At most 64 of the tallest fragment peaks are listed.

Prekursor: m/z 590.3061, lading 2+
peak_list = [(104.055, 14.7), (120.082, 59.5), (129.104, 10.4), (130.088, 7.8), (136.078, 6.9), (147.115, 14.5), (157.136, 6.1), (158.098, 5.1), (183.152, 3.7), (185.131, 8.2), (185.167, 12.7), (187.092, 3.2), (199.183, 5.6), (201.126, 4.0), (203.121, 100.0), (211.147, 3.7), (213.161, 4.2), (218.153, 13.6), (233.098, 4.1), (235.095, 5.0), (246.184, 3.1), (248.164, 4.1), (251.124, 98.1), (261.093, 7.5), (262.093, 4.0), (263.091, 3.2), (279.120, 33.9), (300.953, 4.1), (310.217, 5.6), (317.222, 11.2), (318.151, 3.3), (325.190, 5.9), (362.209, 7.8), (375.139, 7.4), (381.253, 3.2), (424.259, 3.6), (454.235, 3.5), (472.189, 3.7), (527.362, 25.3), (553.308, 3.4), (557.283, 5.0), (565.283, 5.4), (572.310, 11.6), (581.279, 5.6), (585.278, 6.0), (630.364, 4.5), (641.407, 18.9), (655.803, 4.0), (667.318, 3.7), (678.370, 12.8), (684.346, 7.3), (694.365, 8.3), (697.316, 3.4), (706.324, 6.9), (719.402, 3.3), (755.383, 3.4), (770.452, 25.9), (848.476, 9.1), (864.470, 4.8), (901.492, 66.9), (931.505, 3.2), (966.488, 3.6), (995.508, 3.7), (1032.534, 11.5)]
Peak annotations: 147.12 (y_1+ +K), 218.15 (y_2+ +A), 317.22 (y_3+ +V), 527.36 (y_5+ +PI), 641.41 (y_6+ +N), 770.45 (y_7+ +E), 901.49 (y_8+ +M), 1032.53 (y_9+ +M), 279.12 (b_2+ +FM), 129.10 (y_1-H2O+), 130.09 (y_1-NH3+), 201.13 (y_2-NH3+), 251.12 (a_2+), 183.15 (internal PI-CO), 185.17 (internal IV-CO), 211.15 (internal PI), 213.16 (internal IV), 233.10 (internal ME-CO), 235.10 (internal MM-CO), 261.09 (internal ME), 263.09 (internal MM), 310.22 (internal PIV), 325.19 (internal NPI), 375.14 (internal MEN), 381.25 (internal PIVA), 424.26 (internal NPIV), 454.24 (internal ENPI), 472.19 (internal MENP), 104.06 (imm M), 120.08 (imm F)
Candidate: FMMENPIVAK 0.99
Mods: none
Bond coverage: 8 of 9
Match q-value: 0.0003
Precursor neutral mass: 1178.598 Da
Residues the ladder does not order: P6-I7

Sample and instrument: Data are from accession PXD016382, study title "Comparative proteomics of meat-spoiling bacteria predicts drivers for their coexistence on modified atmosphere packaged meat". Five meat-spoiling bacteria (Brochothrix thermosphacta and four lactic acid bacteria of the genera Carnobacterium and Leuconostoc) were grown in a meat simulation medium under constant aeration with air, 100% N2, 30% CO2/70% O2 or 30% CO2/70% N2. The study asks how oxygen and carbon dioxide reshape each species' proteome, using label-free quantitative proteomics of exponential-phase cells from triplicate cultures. The sample: material: bacterial cells; medium: meat simulation medium; time: exponential growth phase. The protein sample was treated with trypsin for digestion. Tandem mass spectra were obtained on Q Exactive HF-X by means of HCD fragmentation.